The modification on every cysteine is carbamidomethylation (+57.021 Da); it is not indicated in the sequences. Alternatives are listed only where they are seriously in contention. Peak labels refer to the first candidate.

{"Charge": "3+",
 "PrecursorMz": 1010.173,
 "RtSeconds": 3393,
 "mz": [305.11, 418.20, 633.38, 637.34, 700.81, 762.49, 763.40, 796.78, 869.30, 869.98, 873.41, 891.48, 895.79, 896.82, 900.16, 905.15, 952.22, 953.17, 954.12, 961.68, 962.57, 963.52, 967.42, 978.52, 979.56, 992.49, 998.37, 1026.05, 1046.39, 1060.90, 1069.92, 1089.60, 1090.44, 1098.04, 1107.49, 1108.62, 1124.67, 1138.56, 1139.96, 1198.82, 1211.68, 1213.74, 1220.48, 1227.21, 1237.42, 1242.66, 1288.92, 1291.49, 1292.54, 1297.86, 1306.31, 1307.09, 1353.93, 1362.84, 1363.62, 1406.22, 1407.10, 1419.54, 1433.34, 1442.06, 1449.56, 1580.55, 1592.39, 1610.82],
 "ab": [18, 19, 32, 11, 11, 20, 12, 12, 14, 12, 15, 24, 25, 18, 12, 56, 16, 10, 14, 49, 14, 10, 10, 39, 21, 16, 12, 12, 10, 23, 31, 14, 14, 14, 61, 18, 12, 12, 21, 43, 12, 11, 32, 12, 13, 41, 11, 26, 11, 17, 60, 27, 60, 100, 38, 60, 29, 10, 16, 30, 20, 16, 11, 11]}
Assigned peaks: 305.11 [y3] | 418.20 [y4] | 633.38 [y6] | 762.49 [y7] | 763.40 [y7 iso1] | 873.41 [y8-H2O] | 891.48 [y8] | 905.15 [b15^2] | 961.68 [b16^2] | 978.52 [y9] | 1026.05 [b17^2] | 1069.92 [b18^2] | 1089.60 [y10-H2O] | 1107.49 [y10] | 1108.62 [y10 iso1] | 1198.82 [b20^2] | 1211.68 [a10] | 1220.48 [y11] | 1306.31 [b22^2] | 1353.93 [b23-H2O^2] | 1362.84 [b23^2] | 1406.22 [b24^2] | 1442.06 [b25^2]
Suggested sequence: QLEDNIQRLEQEIQALESEESQISAK
ID confidence: firm, 99%
Modified residues: none
Explained intensity: 55%
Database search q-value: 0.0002
Precursor neutral mass: 3027.497 Da
Order taken from the database: Q1-A15, S21-Q22

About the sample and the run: The specimen is from Rattus norvegicus. Conditions of this sample: strain: Brown Norway; material: retina. Proteolysis was carried out with trypsin. These spectra were measured on LTQ Orbitrap Velos. Fragment m/z values are accurate only to about 0.5.